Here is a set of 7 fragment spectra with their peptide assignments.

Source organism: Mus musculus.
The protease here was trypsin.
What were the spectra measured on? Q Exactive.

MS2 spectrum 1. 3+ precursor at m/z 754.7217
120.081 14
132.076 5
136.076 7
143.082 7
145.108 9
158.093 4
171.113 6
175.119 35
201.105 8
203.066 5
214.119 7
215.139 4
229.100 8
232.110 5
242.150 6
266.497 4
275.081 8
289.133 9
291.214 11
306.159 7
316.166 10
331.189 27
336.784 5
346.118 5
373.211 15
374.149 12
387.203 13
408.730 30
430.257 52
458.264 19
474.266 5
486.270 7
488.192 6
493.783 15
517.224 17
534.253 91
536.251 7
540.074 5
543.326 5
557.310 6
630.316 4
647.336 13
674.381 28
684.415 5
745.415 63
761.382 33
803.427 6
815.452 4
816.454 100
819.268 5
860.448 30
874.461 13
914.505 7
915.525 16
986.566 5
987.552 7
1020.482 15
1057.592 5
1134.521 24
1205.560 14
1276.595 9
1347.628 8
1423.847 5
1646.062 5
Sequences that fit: {"[iTRAQ4plex]-WVPFAAVAAANC[Carbamidomethyl]VNIPMMR": "secure, 99%"}
PTMs: an iTRAQ 4-plex tag on the N-terminus and carbamidomethylation on C12 | Bonds covered: 16 of 18 | Order not fixed by the main ion series: P3-F4, P16-M17
Peak identities:
120.081 14 Imm-F
132.076 5 unassigned
136.076 7 unassigned
143.082 7 int(AA)
145.108 9 tag ion
158.093 4 y1-NH3
171.113 6 int(AV)
175.119 35 y1
201.105 8 int(PM-CO)
203.066 5 unassigned
214.119 7 int(VN)
215.139 4 unassigned
229.100 8 int(PM)
232.110 5 unassigned
242.150 6 int(AAV)
266.497 4 unassigned
275.081 8 int(NC[Carbamidomethyl])
289.133 9 y2-NH3
291.214 11 unassigned
306.159 7 y2
316.166 10 int(PFA)
331.189 27 b1
336.784 5 unassigned
346.118 5 int(ANC[Carbamidomethyl])
373.211 15 unassigned
374.149 12 int(NC[Carbamidomethyl]V)
387.203 13 int(PFAA)
408.730 30 unassigned
430.257 52 b2
458.264 19 unassigned
474.266 5 unassigned
486.270 7 int(PFAAV)
488.192 6 int(NC[Carbamidomethyl]VN)
493.783 15 unassigned
517.224 17 y4-NH3
534.253 91 y4
536.251 7 unassigned
540.074 5 unassigned
543.326 5 unassigned
557.310 6 int(PFAAVA)
630.316 4 y5-NH3
647.336 13 y5
674.381 28 b4
684.415 5 unassigned
745.415 63 b5
761.382 33 y6
803.427 6 unassigned
815.452 4 unassigned
816.454 100 b6
819.268 5 unassigned
860.448 30 y7
874.461 13 unassigned
914.505 7 unassigned
915.525 16 b7
986.566 5 b8
987.552 7 unassigned
1020.482 15 y8
1057.592 5 b9
1134.521 24 y9
1205.560 14 y10
1276.595 9 y11
1347.628 8 y12
1423.847 5 unassigned
1646.062 5 unassigned

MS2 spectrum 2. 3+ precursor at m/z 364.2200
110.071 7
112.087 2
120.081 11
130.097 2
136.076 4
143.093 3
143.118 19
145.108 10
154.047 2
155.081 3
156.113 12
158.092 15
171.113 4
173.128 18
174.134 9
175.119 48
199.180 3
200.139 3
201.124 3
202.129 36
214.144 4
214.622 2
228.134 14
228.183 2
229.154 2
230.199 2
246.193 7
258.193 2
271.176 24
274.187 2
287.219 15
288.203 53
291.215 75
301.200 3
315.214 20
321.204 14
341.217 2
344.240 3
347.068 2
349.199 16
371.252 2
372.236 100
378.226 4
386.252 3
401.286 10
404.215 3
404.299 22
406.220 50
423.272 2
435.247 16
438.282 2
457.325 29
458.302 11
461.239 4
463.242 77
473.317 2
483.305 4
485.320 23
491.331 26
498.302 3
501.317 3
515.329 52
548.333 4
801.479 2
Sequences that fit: {"[iTRAQ4plex]-GFGGIGGILR": "secure, 99%"}
PTMs: an iTRAQ 4-plex tag on the N-terminus | Bonds covered: 8 of 9 | Order not fixed by the main ion series: none
Peak identities:
110.071 7 unassigned
112.087 2 Imm-R-NH3
120.081 11 Imm-F
130.097 2 unassigned
136.076 4 unassigned
143.093 3 unassigned
143.118 19 int(GI-CO)
145.108 10 tag ion
154.047 2 unassigned
155.081 3 unassigned
156.113 12 unassigned
158.092 15 y1-NH3
171.113 4 int(GI)
173.128 18 unassigned
174.134 9 a1
175.119 48 y1
199.180 3 unassigned
200.139 3 unassigned
201.124 3 unassigned
202.129 36 b1
214.144 4 unassigned
214.622 2 unassigned
228.134 14 int(GGI)
228.183 2 unassigned
229.154 2 unassigned
230.199 2 unassigned
246.193 7 unassigned
258.193 2 unassigned
271.176 24 y2-NH3
274.187 2 unassigned
287.219 15 unassigned
288.203 53 y2
291.215 75 unassigned
301.200 3 unassigned
315.214 20 unassigned
321.204 14 a2
341.217 2 int(IGGI)
344.240 3 unassigned
347.068 2 unassigned
349.199 16 b2
371.252 2 unassigned
372.236 100 unassigned
378.226 4 a3
386.252 3 unassigned
401.286 10 y3
404.215 3 unassigned
404.299 22 unassigned
406.220 50 b3
423.272 2 unassigned
435.247 16 a4
438.282 2 unassigned
457.325 29 unassigned
458.302 11 unassigned
461.239 4 unassigned
463.242 77 b4
473.317 2 unassigned
483.305 4 unassigned
485.320 23 unassigned
491.331 26 unassigned
498.302 3 y5-NH3
501.317 3 unassigned
515.329 52 y5
548.333 4 unassigned
801.479 2 unassigned

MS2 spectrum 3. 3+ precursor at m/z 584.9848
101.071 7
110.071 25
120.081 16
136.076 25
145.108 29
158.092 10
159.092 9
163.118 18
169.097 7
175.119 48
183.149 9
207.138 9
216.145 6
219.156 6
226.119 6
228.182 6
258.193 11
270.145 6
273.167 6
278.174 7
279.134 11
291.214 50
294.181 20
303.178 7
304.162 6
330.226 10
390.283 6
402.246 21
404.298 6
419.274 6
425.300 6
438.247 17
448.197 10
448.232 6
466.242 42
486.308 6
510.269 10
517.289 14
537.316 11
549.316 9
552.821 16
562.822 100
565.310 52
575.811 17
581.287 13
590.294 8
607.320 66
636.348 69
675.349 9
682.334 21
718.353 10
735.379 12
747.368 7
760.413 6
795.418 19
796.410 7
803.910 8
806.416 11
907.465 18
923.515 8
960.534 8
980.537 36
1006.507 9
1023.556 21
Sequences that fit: {"[iTRAQ4plex]-ASYVAPLTAQPATYR": "secure, 99%"}
PTMs: an iTRAQ 4-plex tag on the N-terminus | Bonds covered: 11 of 14 | Order not fixed by the main ion series: P6-L7, A12-Y14
Peak identities:
101.071 7 Imm-Q
110.071 25 unassigned
120.081 16 unassigned
136.076 25 Imm-Y
145.108 29 tag ion
158.092 10 y1-NH3
159.092 9 unassigned
163.118 18 unassigned
169.097 7 unassigned
175.119 48 y1
183.149 9 unassigned
207.138 9 unassigned
216.145 6 b1
219.156 6 unassigned
226.119 6 unassigned
228.182 6 unassigned
258.193 11 unassigned
270.145 6 int(PAT)
273.167 6 unassigned
278.174 7 unassigned
279.134 11 unassigned
291.214 50 unassigned
294.181 20 unassigned
303.178 7 b2
304.162 6 y5++
330.226 10 unassigned
390.283 6 unassigned
402.246 21 unassigned
404.298 6 unassigned
419.274 6 unassigned
425.300 6 unassigned
438.247 17 a3
448.197 10 unassigned
448.232 6 b3-H2O
466.242 42 b3
486.308 6 unassigned
510.269 10 y4
517.289 14 unassigned
537.316 11 a4
549.316 9 unassigned
552.821 16 unassigned
562.822 100 unassigned
565.310 52 b4
575.811 17 unassigned
581.287 13 unassigned
590.294 8 y5-NH3
607.320 66 y5
636.348 69 b5
675.349 9 unassigned
682.334 21 unassigned
718.353 10 y6-NH3
735.379 12 y6
747.368 7 unassigned
760.413 6 unassigned
795.418 19 unassigned
796.410 7 unassigned
803.910 8 unassigned
806.416 11 y7
907.465 18 y8
923.515 8 unassigned
960.534 8 unassigned
980.537 36 unassigned
1006.507 9 unassigned
1023.556 21 unassigned

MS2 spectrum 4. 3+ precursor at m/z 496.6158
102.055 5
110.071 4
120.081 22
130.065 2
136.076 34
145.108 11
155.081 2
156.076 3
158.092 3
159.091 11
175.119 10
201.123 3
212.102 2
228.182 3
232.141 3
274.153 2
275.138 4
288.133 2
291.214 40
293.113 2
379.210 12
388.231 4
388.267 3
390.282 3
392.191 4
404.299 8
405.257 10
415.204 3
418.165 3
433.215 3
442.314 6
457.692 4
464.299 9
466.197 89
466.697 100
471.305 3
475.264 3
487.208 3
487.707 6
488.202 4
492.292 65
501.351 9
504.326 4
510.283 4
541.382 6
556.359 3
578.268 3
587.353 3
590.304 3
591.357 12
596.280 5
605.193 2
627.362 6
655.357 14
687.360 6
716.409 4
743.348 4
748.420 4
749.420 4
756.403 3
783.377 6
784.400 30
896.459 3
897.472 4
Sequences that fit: {"[iTRAQ4plex]-SFLYEIVSNK[iTRAQ4plex]": "secure, 99%"}
PTMs: an iTRAQ 4-plex tag on the N-terminus and an iTRAQ 4-plex tag on K10 | Bonds covered: 8 of 9 | Order not fixed by the main ion series: V7-S8
Peak identities:
102.055 5 Imm-E
110.071 4 unassigned
120.081 22 Imm-F
130.065 2 unassigned
136.076 34 Imm-Y
145.108 11 tag ion
155.081 2 unassigned
156.076 3 unassigned
158.092 3 unassigned
159.091 11 unassigned
175.119 10 unassigned
201.123 3 unassigned
212.102 2 unassigned
228.182 3 unassigned
232.141 3 b1
274.153 2 unassigned
275.138 4 unassigned
288.133 2 unassigned
291.214 40 y1
293.113 2 int(YE)
379.210 12 b2
388.231 4 y2-NH3
388.267 3 unassigned
390.282 3 unassigned
392.191 4 unassigned
404.299 8 unassigned
405.257 10 y2
415.204 3 unassigned
418.165 3 unassigned
433.215 3 unassigned
442.314 6 unassigned
457.692 4 unassigned
464.299 9 a3
466.197 89 unassigned
466.697 100 unassigned
471.305 3 unassigned
475.264 3 y3-NH3
487.208 3 unassigned
487.707 6 unassigned
488.202 4 unassigned
492.292 65 b3
501.351 9 unassigned
504.326 4 unassigned
510.283 4 unassigned
541.382 6 unassigned
556.359 3 unassigned
578.268 3 unassigned
587.353 3 unassigned
590.304 3 unassigned
591.357 12 y4
596.280 5 unassigned
605.193 2 unassigned
627.362 6 a4
655.357 14 b4
687.360 6 unassigned
716.409 4 unassigned
743.348 4 unassigned
748.420 4 unassigned
749.420 4 unassigned
756.403 3 a5
783.377 6 unassigned
784.400 30 b5
896.459 3 unassigned
897.472 4 b6

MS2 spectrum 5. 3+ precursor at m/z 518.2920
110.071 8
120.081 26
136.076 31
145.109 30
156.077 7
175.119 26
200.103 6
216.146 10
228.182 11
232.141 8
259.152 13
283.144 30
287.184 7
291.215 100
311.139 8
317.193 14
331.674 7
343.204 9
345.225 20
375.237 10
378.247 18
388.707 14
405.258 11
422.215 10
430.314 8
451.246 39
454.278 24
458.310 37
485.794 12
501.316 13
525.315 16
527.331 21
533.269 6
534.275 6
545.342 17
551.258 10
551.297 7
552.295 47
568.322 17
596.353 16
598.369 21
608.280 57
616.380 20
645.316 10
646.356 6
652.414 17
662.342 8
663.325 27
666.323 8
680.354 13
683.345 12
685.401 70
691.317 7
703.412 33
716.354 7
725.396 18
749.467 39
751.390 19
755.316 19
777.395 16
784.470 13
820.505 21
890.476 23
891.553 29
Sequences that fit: {"[iTRAQ4plex]-SILSASVAQTC[Carbamidomethyl]K[iTRAQ4plex]": "secure, 99%"}
PTMs: an iTRAQ 4-plex tag on the N-terminus, carbamidomethylation on C11 and an iTRAQ 4-plex tag on K12 | Bonds covered: 11 of 11 | Order not fixed by the main ion series: none
Peak identities:
110.071 8 unassigned
120.081 26 unassigned
136.076 31 unassigned
145.109 30 tag ion
156.077 7 unassigned
175.119 26 unassigned
200.103 6 int(AQ)
216.146 10 unassigned
228.182 11 unassigned
232.141 8 b1
259.152 13 unassigned
283.144 30 unassigned
287.184 7 unassigned
291.215 100 y1
311.139 8 unassigned
317.193 14 unassigned
331.674 7 y4-H2O++
343.204 9 unassigned
345.225 20 b2
375.237 10 unassigned
378.247 18 unassigned
388.707 14 unassigned
405.258 11 unassigned
422.215 10 unassigned
430.314 8 a3
451.246 39 y2
454.278 24 unassigned
458.310 37 b3
485.794 12 unassigned
501.316 13 unassigned
525.315 16 unassigned
527.331 21 b4-H2O
533.269 6 unassigned
534.275 6 unassigned
545.342 17 b4
551.258 10 unassigned
551.297 7 unassigned
552.295 47 y3
568.322 17 unassigned
596.353 16 unassigned
598.369 21 b5-H2O
608.280 57 unassigned
616.380 20 b5
645.316 10 unassigned
646.356 6 unassigned
652.414 17 unassigned
662.342 8 y4-H2O
663.325 27 y4-NH3
666.323 8 unassigned
680.354 13 y4
683.345 12 unassigned
685.401 70 b6-H2O
691.317 7 unassigned
703.412 33 b6
716.354 7 unassigned
725.396 18 unassigned
749.467 39 unassigned
751.390 19 y5
755.316 19 unassigned
777.395 16 unassigned
784.470 13 b7-H2O
820.505 21 unassigned
890.476 23 unassigned
891.553 29 unassigned

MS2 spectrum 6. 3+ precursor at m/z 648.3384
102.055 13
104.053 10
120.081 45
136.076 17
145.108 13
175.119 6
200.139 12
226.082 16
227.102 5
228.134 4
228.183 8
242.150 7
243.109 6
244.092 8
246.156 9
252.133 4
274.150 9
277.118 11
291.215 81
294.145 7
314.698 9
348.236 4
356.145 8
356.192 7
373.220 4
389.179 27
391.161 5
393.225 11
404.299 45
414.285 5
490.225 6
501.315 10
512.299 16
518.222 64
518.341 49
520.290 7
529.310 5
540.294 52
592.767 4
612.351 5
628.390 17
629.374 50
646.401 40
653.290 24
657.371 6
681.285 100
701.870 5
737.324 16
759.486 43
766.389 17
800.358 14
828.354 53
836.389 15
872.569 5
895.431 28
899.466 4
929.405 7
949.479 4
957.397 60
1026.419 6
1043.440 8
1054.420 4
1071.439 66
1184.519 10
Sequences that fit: {"[iTRAQ4plex]-EDEYFENIIQNLK[iTRAQ4plex]": "secure, 99%"}
PTMs: an iTRAQ 4-plex tag on the N-terminus and an iTRAQ 4-plex tag on K13 | Bonds covered: 12 of 12 | Order not fixed by the main ion series: none
Peak identities:
102.055 13 Imm-E
104.053 10 unassigned
120.081 45 Imm-F
136.076 17 Imm-Y
145.108 13 tag ion
175.119 6 unassigned
200.139 12 int(NI-CO)
226.082 16 int(EN-H2O)
227.102 5 unassigned
228.134 4 int(NI)
228.183 8 unassigned
242.150 7 int(IQ)
243.109 6 int(QN)
244.092 8 int(EN)
246.156 9 a1
252.133 4 unassigned
274.150 9 b1
277.118 11 int(FE)
291.215 81 y1
294.145 7 unassigned
314.698 9 unassigned
348.236 4 unassigned
356.145 8 unassigned
356.192 7 int(IQN)
373.220 4 unassigned
389.179 27 b2
391.161 5 int(FEN)
393.225 11 unassigned
404.299 45 y2
414.285 5 unassigned
490.225 6 a3
501.315 10 y3-NH3
512.299 16 unassigned
518.222 64 b3
518.341 49 y3
520.290 7 unassigned
529.310 5 unassigned
540.294 52 unassigned
592.767 4 unassigned
612.351 5 unassigned
628.390 17 y4-H2O
629.374 50 y4-NH3
646.401 40 y4
653.290 24 a4
657.371 6 unassigned
681.285 100 b4
701.870 5 unassigned
737.324 16 unassigned
759.486 43 y5
766.389 17 unassigned
800.358 14 a5
828.354 53 b5
836.389 15 unassigned
872.569 5 y6
895.431 28 unassigned
899.466 4 unassigned
929.405 7 a6
949.479 4 unassigned
957.397 60 b6
1026.419 6 unassigned
1043.440 8 a7
1054.420 4 b7-NH3
1071.439 66 b7
1184.519 10 b8

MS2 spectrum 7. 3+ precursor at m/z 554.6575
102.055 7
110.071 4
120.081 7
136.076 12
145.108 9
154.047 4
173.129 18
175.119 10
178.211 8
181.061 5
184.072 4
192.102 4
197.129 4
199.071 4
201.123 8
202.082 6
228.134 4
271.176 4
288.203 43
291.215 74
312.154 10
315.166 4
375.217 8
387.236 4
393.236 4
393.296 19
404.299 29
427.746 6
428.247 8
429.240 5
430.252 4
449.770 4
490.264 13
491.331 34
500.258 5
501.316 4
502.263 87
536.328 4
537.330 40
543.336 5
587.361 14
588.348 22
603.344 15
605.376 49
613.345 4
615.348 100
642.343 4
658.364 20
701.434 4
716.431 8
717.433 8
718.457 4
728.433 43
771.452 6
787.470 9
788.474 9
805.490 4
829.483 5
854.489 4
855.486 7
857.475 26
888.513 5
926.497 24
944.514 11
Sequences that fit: {"[iTRAQ4plex]-LEDILESINSIK[iTRAQ4plex]": "secure, 99%"}
PTMs: an iTRAQ 4-plex tag on the N-terminus and an iTRAQ 4-plex tag on K12 | Bonds covered: 10 of 11 | Order not fixed by the main ion series: L1-E2
Peak identities:
102.055 7 Imm-E
110.071 4 unassigned
120.081 7 unassigned
136.076 12 unassigned
145.108 9 tag ion
154.047 4 unassigned
173.129 18 int(SI-CO)
175.119 10 unassigned
178.211 8 unassigned
181.061 5 unassigned
184.072 4 int(NS-H2O)
192.102 4 unassigned
197.129 4 unassigned
199.071 4 unassigned
201.123 8 int(SI)
202.082 6 int(NS)
228.134 4 int(IN)
271.176 4 unassigned
288.203 43 unassigned
291.215 74 y1
312.154 10 unassigned
315.166 4 int(SIN)
375.217 8 unassigned
387.236 4 b2
393.236 4 unassigned
393.296 19 unassigned
404.299 29 y2
427.746 6 unassigned
428.247 8 int(INSI)
429.240 5 unassigned
430.252 4 unassigned
449.770 4 unassigned
490.264 13 unassigned
491.331 34 y3
500.258 5 unassigned
501.316 4 unassigned
502.263 87 b3
536.328 4 unassigned
537.330 40 unassigned
543.336 5 unassigned
587.361 14 y4-H2O
588.348 22 y4-NH3
603.344 15 unassigned
605.376 49 y4
613.345 4 unassigned
615.348 100 b4
642.343 4 unassigned
658.364 20 unassigned
701.434 4 y5-NH3
716.431 8 unassigned
717.433 8 unassigned
718.457 4 y5
728.433 43 b5
771.452 6 unassigned
787.470 9 unassigned
788.474 9 unassigned
805.490 4 y6
829.483 5 a6
854.489 4 unassigned
855.486 7 unassigned
857.475 26 b6
888.513 5 unassigned
926.497 24 b7-H2O
944.514 11 b7